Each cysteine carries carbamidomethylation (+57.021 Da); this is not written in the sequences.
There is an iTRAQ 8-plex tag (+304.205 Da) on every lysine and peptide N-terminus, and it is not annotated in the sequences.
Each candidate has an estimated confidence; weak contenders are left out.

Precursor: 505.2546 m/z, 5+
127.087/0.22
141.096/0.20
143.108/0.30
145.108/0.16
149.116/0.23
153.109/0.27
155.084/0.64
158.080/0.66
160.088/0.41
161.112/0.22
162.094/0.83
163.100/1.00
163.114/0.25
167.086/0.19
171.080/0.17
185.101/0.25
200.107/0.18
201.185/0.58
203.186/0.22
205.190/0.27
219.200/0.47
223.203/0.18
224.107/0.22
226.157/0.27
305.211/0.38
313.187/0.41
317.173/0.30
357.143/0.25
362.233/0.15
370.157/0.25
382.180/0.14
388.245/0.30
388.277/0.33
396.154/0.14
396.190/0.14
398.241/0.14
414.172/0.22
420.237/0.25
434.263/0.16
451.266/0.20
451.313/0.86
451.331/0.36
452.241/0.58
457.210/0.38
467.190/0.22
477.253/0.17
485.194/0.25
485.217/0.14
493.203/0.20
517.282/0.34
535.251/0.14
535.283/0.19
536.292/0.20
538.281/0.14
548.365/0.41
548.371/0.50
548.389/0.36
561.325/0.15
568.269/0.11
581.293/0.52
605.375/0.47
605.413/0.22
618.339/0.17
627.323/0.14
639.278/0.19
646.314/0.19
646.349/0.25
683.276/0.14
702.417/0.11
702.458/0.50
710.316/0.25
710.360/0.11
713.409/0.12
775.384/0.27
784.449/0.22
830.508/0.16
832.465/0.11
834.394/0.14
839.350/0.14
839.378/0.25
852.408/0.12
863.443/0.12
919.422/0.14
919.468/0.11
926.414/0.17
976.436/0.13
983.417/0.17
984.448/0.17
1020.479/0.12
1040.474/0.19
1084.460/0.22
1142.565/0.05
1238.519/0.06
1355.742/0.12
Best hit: M[Oxidation]EEESGTPGVPSGNGAPGPK
Match confidence: 99%
Modified residues: oxidation on M1
Theoretical neutral mass: 2521.2580 Da
Explained intensity: 20%
Bond coverage: 10 of 19
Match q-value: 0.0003
Protein match: RRM domain-containing protein (HNRNPM, A0ABI7ZIK1)
Residues: 84-103
Neutral mass: 2521.237 Da
Order not shown by the fragments: P8-N14, G15-A16, P17-G18
Fragment annotation: {"305.211": "intact tag", "451.313": "y1", "452.241": "b1", "536.292": "y9-NH3++", "548.371": "y2", "581.293": "b2", "702.458": "y4", "775.384": "b4-CH4SO", "830.508": "y6", "839.378": "b4", "926.414": "b5", "983.417": "b6", "1020.479": "b7-CH4SO", "1084.460": "b7"}

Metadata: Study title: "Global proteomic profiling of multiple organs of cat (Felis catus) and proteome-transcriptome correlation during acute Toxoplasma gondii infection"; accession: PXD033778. The analysed material came from Felis catus. Sample details: time: 7 days post-infection. Digest: trypsin. Instrument used: TripleTOF 5600.